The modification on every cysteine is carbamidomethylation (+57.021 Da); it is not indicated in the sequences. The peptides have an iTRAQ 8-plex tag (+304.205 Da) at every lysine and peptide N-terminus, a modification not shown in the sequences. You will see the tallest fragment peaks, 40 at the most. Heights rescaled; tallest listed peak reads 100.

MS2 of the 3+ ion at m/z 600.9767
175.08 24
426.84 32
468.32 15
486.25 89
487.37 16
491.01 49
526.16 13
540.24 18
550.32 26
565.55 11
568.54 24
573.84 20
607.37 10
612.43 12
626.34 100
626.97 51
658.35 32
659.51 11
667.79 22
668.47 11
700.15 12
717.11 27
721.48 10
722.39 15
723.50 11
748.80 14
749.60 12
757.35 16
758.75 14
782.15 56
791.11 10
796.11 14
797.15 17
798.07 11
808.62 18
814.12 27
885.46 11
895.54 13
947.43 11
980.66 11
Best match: YRVEQVGDM[+15.9949]IDR
Assignment confidence: near certain
Runners-up: -
Mods: oxidation on M9; Bond coverage: 7 of 11; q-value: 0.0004; Neutral mass: 1799.908 Da; Residues the ladder does not order: R2-E4, G7-D8, I10-D11
Fragment matches: 175.08: y1, 426.84: b4^2+, 468.32: b1, 491.01: b5^2+, 540.24: y9^2+ or b6^2+, 550.32: y4, 607.37: b2-NH3, 626.34: b8^2+, 658.35: y11-H2O^2+, 667.79: y11^2+, 700.15: b9^2+, 722.39: y6, 814.12: b11^2+, 980.66: b5

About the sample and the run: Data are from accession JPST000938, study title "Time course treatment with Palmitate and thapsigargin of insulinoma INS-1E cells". The sample was sourced from Rattus rattus. Sample conditions: material: INS-1E insulinoma cells; strain: INS-1E. Digestion: trypsin. Fragmentation by CID; spectra measured on LTQ Orbitrap Velos. The fragment scans are low resolution (about ±0.5 m/z).